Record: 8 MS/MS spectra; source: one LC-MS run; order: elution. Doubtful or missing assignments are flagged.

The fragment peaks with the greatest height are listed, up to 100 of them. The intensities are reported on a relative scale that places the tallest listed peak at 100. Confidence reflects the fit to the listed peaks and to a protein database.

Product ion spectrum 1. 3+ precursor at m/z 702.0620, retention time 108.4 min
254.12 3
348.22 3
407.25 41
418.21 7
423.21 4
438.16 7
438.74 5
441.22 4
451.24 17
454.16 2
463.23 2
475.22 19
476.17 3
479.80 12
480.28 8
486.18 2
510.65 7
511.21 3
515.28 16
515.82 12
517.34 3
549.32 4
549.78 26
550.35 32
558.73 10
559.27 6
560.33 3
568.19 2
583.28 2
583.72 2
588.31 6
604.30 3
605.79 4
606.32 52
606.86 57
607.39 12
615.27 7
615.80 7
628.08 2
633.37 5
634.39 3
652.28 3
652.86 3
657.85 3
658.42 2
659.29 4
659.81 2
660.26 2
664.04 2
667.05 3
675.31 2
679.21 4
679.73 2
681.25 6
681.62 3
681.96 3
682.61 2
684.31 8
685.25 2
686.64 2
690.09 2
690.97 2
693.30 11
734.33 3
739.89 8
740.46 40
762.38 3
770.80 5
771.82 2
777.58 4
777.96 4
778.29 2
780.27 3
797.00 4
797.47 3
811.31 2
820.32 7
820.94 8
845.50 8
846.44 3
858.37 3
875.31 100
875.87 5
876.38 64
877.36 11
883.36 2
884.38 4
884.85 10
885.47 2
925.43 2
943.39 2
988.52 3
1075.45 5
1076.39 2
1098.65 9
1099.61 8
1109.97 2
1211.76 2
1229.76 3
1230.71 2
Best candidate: [TMTpro]-VLSLQIASIPVEC[Carbamidomethyl]SQR
P(correct): 98%
Monoisotopic mass: 2103.1683 Da | Bonds covered: 10 of 15 | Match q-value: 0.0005 | Organism: Homo sapiens | Neutral mass: 2103.164 Da | Order not fixed by the main ion series: V1-L2, L4-Q5, C13-R16
Assignments: b6++ at 479.80, b7++ at 515.28, b2 at 517.34, b8-H2O++ at 549.78, y4 at 550.35, b8++ at 558.73, b3 at 604.30, b9-H2O++ at 606.32, y5 at 679.21, y6 at 778.29, b5 at 845.50, b5 M+1 at 846.44, y7 at 875.31, y8 at 988.52, y9 at 1075.45, y9 M+1 at 1076.39, b8-H2O at 1098.65, b9 at 1229.76, b9 M+1 at 1230.71

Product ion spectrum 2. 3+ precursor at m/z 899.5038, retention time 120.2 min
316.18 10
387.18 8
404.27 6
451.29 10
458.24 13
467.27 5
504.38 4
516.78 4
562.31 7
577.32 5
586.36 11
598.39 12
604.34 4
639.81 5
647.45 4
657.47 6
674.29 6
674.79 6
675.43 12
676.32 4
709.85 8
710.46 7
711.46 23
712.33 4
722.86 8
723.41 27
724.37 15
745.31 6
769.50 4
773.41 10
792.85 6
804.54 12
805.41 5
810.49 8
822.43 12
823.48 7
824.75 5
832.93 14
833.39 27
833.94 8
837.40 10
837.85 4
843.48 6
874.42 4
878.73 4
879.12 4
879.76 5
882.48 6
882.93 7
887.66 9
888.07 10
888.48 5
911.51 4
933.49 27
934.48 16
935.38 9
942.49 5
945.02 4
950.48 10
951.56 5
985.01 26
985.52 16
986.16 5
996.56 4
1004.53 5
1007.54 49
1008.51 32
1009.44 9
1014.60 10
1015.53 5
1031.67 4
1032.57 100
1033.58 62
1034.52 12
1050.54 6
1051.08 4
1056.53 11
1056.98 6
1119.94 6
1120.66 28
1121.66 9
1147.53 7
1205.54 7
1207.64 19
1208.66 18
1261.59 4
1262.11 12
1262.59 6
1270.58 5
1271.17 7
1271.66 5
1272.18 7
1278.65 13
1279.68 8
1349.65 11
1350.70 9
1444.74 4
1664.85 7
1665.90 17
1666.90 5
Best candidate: [TMTpro]-VASLEEVPFAAASIGQVHQGLLR
P(correct): 99%
Monoisotopic mass: 2695.4982 Da | Bonds covered: 16 of 22 | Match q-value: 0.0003 | Organism: Homo sapiens | Neutral mass: 2695.490 Da | Order not fixed by the main ion series: A2-S3, L4-E5, P8-A10, G20-L22
Assignments: b1 at 404.27, y4 at 458.24, y9++ at 504.38, b3 at 562.31, y5 at 586.36, y11++ at 604.34, y12++ at 639.81, a4 at 647.45, b4-H2O at 657.47, b4 or y13++ at 675.43, b11++ at 709.85, y6 at 723.41, y6 M+1 at 724.37, b5 at 804.54, y7 at 822.43, y7 M+1 at 823.48, y16++ at 833.39, y17++ at 882.48, b6 at 933.49, b6 M+1 at 934.48, y8 at 950.48, y8 M+1 at 951.56, a7 at 1004.53, y9 at 1007.54, y9 M+1 at 1008.51, b7-H2O at 1014.60, b7-H2O M+1 at 1015.53, b7 at 1032.57, b7 M+1 at 1033.58, b18++ at 1056.53, y10 at 1120.66, y10 M+1 at 1121.66, y11 at 1207.64, b22++ at 1262.11, y12 at 1278.65, y12 M+1 at 1279.68, y13 at 1349.65, y13 M+1 at 1350.70, y16 at 1664.85

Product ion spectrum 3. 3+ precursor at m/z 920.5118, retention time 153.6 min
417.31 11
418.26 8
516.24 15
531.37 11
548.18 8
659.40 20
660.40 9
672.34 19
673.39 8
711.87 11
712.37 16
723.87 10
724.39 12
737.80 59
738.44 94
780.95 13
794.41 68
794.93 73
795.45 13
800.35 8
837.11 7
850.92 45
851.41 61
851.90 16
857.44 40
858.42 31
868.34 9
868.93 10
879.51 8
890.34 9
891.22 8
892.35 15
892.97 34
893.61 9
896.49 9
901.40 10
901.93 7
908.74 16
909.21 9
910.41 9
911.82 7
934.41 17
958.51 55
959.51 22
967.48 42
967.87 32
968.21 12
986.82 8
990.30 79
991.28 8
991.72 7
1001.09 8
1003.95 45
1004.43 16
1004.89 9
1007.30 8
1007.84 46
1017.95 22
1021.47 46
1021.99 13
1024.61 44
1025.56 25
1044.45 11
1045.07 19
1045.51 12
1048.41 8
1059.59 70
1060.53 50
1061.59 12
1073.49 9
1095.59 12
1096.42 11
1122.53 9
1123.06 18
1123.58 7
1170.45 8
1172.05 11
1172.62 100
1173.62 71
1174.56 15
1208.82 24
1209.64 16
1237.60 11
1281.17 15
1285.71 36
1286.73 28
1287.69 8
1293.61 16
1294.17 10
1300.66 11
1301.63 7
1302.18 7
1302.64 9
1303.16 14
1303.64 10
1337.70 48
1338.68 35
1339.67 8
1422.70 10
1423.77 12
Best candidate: [TMTpro]-LLQYSDALEHLLTTGQGVVLER
P(correct): 99%
Monoisotopic mass: 2758.5190 Da | Bonds covered: 14 of 21 | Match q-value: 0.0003 | Organism: Homo sapiens | Neutral mass: 2758.514 Da | Order not fixed by the main ion series: L1-L2, Y4-D6, L8-E9, G17-V18, L20-R22
Assignments: y3 at 417.31, y4 at 516.24, b2 at 531.37, b3 at 659.40, b3 M+1 at 660.40, y6 at 672.34, y6 M+1 at 673.39, y13++ at 712.37, b11++ at 794.93, y7 at 800.35, b12++ at 851.41, y8 at 857.44, y16++ at 868.93, b13++ at 901.40, y9 at 958.51, y9 M+1 at 959.51, b6 at 1024.61, b6 M+1 at 1025.56, b16++ at 1044.45, y10 at 1059.59, y10 M+1 at 1060.53, b7 at 1095.59, b18++ at 1123.06, b19++ or y21++ at 1172.05, y11 at 1172.62, y11 M+1 at 1173.62, y12 at 1285.71, y12 M+1 at 1286.73, b9 at 1337.70, b9 M+1 at 1338.68, y13 at 1422.70

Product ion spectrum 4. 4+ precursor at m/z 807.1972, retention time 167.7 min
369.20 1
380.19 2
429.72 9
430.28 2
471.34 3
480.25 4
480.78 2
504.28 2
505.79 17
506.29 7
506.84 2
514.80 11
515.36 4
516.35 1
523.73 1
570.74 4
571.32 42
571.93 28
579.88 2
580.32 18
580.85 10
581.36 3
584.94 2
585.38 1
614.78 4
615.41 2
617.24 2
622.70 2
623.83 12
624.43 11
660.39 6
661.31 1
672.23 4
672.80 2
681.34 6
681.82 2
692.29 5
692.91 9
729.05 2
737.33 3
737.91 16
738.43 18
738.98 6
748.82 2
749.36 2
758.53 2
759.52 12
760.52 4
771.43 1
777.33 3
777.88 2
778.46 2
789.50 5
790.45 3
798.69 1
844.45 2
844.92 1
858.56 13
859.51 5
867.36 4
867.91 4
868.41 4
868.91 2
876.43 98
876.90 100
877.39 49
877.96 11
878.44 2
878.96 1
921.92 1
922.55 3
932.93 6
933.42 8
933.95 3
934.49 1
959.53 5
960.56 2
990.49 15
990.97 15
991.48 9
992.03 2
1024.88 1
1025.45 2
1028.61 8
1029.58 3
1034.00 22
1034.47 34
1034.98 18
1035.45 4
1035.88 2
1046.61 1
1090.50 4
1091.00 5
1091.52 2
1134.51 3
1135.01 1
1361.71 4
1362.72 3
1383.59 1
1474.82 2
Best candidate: [TMTpro]-LLEVVTSISDIPTGIPVHLELASM[Oxidation]TNR
P(correct): 98%
Monoisotopic mass: 3224.7651 Da | Bonds covered: 11 of 26 | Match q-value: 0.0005 | Organism: Homo sapiens | Neutral mass: 3224.760 Da | Order not fixed by the main ion series: L1-E3, P12-T13, G14-A22, S23-R27
Assignments: b8++ at 580.32, y5 at 624.43, b3 at 660.39, b3 M+1 at 661.31, b11++ at 737.91, b4 at 759.52, b4 M+1 at 760.52, y14++ at 777.33, b5 at 858.56, b5 M+1 at 859.51, y16++ at 876.90, y17++ at 933.42, b6 at 959.53, b6 M+1 at 960.56, y18++ at 990.49, b7-H2O at 1028.61, b7-H2O M+1 at 1029.58, y19++ at 1034.47, y20++ at 1090.50, b10 at 1361.71, b10 M+1 at 1362.72, b11 at 1474.82

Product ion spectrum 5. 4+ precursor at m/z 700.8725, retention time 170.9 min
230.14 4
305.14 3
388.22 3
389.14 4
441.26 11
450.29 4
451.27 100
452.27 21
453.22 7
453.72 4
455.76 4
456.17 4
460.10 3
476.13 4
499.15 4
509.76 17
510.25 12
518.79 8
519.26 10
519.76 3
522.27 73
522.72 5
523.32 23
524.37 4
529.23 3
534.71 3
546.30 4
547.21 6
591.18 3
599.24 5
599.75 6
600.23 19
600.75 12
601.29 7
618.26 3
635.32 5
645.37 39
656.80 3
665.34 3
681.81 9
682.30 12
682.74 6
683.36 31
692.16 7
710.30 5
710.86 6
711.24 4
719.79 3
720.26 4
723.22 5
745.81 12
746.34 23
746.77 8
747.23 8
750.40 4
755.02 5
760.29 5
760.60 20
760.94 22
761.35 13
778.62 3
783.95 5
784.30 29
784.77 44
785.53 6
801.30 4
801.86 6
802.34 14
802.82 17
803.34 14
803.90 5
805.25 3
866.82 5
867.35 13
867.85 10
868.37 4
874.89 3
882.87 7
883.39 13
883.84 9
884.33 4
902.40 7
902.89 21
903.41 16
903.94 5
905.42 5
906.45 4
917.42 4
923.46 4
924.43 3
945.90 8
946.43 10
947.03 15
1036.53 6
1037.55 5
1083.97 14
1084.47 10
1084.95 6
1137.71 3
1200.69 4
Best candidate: [TMTpro]-QIFETIYYGALEASC[Carbamidomethyl]DLAK[TMTpro]
P(correct): 99%
Monoisotopic mass: 2799.4650 Da | Bonds covered: 12 of 18 | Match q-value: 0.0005 | Organism: Homo sapiens | Neutral mass: 2799.461 Da | Order not fixed by the main ion series: Q1-I2, F3-T5, Y7-A10
Assignments: y1 at 451.27, y1 M+1 at 452.27, y2 at 522.27, b2 at 546.30, y3 at 635.32, b10++ at 746.34, y4 at 750.40, b11++ at 802.82, b12++ at 867.35, y13++ at 883.39, b13++ at 902.89, b5 at 923.46, b14++ at 946.43, b6 at 1036.53, b16++ at 1083.97

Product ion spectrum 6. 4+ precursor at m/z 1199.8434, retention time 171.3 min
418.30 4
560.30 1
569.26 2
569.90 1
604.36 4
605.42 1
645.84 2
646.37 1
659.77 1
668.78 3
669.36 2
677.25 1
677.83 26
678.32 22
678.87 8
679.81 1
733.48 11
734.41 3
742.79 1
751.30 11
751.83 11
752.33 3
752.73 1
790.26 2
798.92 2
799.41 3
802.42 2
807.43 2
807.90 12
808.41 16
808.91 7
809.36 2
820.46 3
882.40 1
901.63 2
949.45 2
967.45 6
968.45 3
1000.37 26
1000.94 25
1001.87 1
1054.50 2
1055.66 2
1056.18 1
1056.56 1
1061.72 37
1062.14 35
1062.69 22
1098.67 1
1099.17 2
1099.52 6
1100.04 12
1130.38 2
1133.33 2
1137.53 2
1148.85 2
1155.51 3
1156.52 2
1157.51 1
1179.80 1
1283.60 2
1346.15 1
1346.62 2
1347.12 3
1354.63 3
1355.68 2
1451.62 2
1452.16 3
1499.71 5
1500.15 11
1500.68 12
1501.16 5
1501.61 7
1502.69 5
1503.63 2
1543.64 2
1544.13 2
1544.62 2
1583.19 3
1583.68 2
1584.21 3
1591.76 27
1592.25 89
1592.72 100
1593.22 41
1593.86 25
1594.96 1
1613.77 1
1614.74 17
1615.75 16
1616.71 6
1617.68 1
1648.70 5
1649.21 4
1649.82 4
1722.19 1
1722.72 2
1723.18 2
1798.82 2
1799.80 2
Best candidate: [TMTpro]-LWESM[Oxidation]STQAFLPSPPLPSDM[Oxidation]LTYTELVLDDQGQLVHMNR
P(correct): 45%
Could also be: [TMTpro]-LWESM[Oxidation]STQAFLPSPPLPSDMLTYTELVLDDQGQLVHM[Oxidation]NR (confidence 45%)
Organism: Homo sapiens | Neutral mass: 4795.344 Da
Assignments, taking the likeliest candidate: b1 at 418.30, b2 at 604.36, b2 M+1 at 605.42, b9++ at 677.83, b3 at 733.48, b3 M+1 at 734.41, y6-H2O or b10++ at 751.30, b11++ at 807.90, b4 at 820.46, b5-H2O at 949.45, b5 at 967.45, b5 M+1 at 968.45, y26+++ at 1000.37, b6 at 1054.50, y28+++ at 1061.72, b7 at 1155.51, b7 M+1 at 1156.52, b9 at 1354.63, b9 M+1 at 1355.68, y26++ at 1500.15, y28++ at 1592.25, b11 at 1614.74, b11 M+1 at 1615.75

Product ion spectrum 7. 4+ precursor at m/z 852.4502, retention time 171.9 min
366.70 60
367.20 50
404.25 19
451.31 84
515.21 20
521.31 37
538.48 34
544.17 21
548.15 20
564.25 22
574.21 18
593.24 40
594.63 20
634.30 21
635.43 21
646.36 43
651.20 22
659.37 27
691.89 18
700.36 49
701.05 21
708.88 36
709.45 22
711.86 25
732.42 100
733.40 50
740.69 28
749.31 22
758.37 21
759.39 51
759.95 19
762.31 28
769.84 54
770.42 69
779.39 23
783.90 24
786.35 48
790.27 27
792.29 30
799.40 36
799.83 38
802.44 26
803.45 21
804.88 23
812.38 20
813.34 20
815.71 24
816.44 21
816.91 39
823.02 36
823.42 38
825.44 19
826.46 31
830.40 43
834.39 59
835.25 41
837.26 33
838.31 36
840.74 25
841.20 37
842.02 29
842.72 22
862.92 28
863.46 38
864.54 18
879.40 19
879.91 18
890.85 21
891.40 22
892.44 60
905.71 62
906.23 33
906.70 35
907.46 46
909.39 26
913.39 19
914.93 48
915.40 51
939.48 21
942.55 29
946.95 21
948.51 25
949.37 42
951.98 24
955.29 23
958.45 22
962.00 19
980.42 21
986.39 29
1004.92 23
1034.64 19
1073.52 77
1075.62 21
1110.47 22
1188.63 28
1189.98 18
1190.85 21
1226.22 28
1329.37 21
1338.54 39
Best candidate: [TMTpro]-VSNSPSQAIEVVELASAFSLPIC[Carbamidomethyl]EGLTQR
P(correct): 90%
Monoisotopic mass: 3405.7775 Da | Bonds covered: 8 of 28 | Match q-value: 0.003 | Organism: Homo sapiens | Neutral mass: 3405.772 Da | Order not fixed by the main ion series: V1-A8, E10-V12, E13-L14, S16-L20, P21-I22, C23-E24, G25-R29
Assignments: y3 or b1 at 404.25, y5 at 574.21, y14++ at 790.27, y15++ at 825.44, y7 at 863.46, y7 M+1 at 864.54, b14++ at 879.40, b15-H2O++ at 906.23, b15++ at 915.40, y17++ at 946.95, b16++ or y8-H2O at 958.45, y9 at 1073.52, b8 at 1075.62, b9 at 1188.63

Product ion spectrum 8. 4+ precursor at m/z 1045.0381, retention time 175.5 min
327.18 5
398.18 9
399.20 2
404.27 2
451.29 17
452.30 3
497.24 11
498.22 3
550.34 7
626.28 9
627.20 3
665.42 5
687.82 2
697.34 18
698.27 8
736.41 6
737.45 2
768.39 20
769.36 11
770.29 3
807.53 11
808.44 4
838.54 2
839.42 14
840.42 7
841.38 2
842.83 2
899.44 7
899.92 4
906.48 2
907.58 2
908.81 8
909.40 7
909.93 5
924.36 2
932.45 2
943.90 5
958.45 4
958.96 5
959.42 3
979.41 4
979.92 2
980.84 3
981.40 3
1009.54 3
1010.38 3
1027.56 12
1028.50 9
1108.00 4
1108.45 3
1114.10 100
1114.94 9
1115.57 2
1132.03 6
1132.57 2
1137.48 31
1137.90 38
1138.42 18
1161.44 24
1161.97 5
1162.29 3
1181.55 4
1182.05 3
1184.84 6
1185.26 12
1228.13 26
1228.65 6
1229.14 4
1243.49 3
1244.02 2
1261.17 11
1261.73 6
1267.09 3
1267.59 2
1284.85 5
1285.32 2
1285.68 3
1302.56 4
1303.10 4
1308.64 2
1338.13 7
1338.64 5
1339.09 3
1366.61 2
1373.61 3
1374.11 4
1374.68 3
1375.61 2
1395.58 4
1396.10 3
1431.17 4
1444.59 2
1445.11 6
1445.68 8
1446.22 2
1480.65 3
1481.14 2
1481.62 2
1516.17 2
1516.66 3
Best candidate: [Acetyl]-AAAAAVEAAAPMGALWGLVHDFVVGQQEGPADQVAADVK[TMTpro]
P(correct): 99%
Monoisotopic mass: 4176.1275 Da | Bonds covered: 15 of 38 | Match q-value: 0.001 | Organism: Homo sapiens | Neutral mass: 4176.123 Da | Order not fixed by the main ion series: A1-A4, P11-L15, W16-E28, G29-Q33
Assignments: b4 at 327.18, b5 at 398.18, b5 M+1 at 399.20, y1 at 451.29, y1 M+1 at 452.30, b6 at 497.24, b6 M+1 at 498.22, y2 at 550.34, b7 at 626.28, b7 M+1 at 627.20, y3 at 665.42, b8 at 697.34, b8 M+1 at 698.27, y4 at 736.41, y4 M+1 at 737.45, b9 at 768.39, b9 M+1 at 769.36, y5 at 807.53, y5 M+1 at 808.44, b10 at 839.42, b10 M+1 at 840.42, y6 at 906.48, y8-NH3 at 1132.57, y30+++ at 1137.48, b15 at 1308.64, y11 at 1374.68, y11 M+1 at 1375.61

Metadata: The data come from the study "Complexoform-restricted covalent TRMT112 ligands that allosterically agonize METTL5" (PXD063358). The analysed material came from Homo sapiens. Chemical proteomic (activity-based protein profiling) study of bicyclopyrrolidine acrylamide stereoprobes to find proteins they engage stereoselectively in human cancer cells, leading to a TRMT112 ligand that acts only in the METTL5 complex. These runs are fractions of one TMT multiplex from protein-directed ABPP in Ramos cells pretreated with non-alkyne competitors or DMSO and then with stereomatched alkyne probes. Experimental condition: strain: Ramos; material: cells; extract: streptavidin enrichment of probe-labelled proteins (protein-directed ABPP); method: TMT multiplex, MS3, Orbitrap; multiplexed conditions: DMSO or competitors FWG-1A, FWG-1B, FWG-2A, FWG-2B (50 µM, 3 h) followed by alkyne probes FWG-3A, FWG-3B, FWG-4A, FWG-4B (10 µM, 1 h); fraction: 09. Proteolysis was carried out with trypsin. Fragmentation method: CID. MS2 resolution: low (0.5 m/z tolerance).